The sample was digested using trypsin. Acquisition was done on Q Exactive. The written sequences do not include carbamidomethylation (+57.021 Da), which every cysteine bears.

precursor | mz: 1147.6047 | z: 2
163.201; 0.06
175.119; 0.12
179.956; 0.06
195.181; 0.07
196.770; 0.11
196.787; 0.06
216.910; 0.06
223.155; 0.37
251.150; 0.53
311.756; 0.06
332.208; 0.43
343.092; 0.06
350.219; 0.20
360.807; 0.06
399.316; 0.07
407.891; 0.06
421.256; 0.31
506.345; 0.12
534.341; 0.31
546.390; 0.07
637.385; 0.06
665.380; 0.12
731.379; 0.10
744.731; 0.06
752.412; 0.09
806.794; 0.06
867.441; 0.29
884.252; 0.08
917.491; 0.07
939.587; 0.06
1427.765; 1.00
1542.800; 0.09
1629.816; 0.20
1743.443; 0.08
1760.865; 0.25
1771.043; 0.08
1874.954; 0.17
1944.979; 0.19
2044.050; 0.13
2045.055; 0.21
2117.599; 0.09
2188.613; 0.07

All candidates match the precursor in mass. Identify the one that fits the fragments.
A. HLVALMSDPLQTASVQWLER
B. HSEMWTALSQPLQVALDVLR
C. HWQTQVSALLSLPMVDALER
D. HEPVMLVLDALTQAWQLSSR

A

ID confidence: 99%
Ion assignments: y1 (175.119); y5 (731.379); y7 (917.491); y12 (1427.765); y13 (1542.800); y14 (1629.816); y15 (1760.865); y17 (1944.979); y18 (2044.050); b2 (251.150); b3 (350.219); b4 (421.256); b5 (534.341); b6 (665.380); b7 (752.412); b8 (867.441); b3-H2O (332.208); a2 (223.155); a5 (506.345); a6 (637.385); y18 isotope (2045.055)